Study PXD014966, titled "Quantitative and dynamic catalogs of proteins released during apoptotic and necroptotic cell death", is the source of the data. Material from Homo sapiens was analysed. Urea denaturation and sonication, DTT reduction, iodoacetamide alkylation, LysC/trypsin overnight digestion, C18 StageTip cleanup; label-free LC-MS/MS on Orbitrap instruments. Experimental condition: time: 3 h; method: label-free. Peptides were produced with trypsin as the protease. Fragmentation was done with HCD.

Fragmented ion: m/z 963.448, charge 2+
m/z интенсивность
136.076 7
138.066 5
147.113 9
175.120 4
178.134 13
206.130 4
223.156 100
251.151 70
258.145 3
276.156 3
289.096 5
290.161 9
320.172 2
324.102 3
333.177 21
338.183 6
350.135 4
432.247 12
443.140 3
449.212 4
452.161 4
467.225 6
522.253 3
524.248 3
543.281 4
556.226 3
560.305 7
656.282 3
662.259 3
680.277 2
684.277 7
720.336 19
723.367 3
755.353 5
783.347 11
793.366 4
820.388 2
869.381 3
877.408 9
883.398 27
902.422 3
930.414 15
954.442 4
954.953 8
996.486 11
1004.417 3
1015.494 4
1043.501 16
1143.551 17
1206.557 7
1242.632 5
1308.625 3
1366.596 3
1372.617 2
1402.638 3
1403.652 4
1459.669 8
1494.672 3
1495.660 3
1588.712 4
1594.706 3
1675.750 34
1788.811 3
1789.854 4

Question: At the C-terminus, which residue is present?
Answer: Lysine [K].

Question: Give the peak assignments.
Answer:
m/z 147.113: y1 +K
m/z 276.156: y2 +E
m/z 333.177: y3 +G
m/z 432.247: y4 +V
m/z 560.305: y5 +Q
m/z 720.336: y6 +C(+57.02)
m/z 883.398: y7 +Y
m/z 996.486: y8 +I
m/z 1143.551: y9 +F
m/z 1242.632: y10 +V
m/z 1459.669: y12 +GC(+57.02)
m/z 1588.712: y13 +E
m/z 1675.750: y14 +S
m/z 251.151: b2 +HI
m/z 338.183: b3 +S
m/z 467.225: b4 +E
m/z 524.248: b5 +G
m/z 684.277: b6 +C(+57.02)
m/z 783.347: b7 +V
m/z 930.414: b8 +F
m/z 1043.501: b9 +I
m/z 522.253: b9^2
m/z 1206.557: b10 +Y
m/z 1366.596: b11 +C(+57.02)
m/z 258.145: y2-H2O
m/z 543.281: y5-NH3
m/z 320.172: b3-H2O
m/z 449.212: b4-H2O
m/z 223.156: a2
m/z 656.282: a6
m/z 755.353: a7
m/z 902.422: a8
m/z 954.442: parent-H2O^2
m/z 289.096: C(+57.02)Q internal
m/z 324.102: YC(+57.02) internal
m/z 452.161: YC(+57.02)Q internal
m/z 136.076: imm. Y

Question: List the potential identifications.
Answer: HISEGC(+57.02)VFIYC(+57.02)QVGEK
Certainty: 99%
Other candidates: none

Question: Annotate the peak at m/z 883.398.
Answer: It is y7 at m/z 883.398: the last 7 residues (YCQVGEK), charge 1+.

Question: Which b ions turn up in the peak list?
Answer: b2, b3, b4, b5, b6, b7, b8, b9, b10 and b11.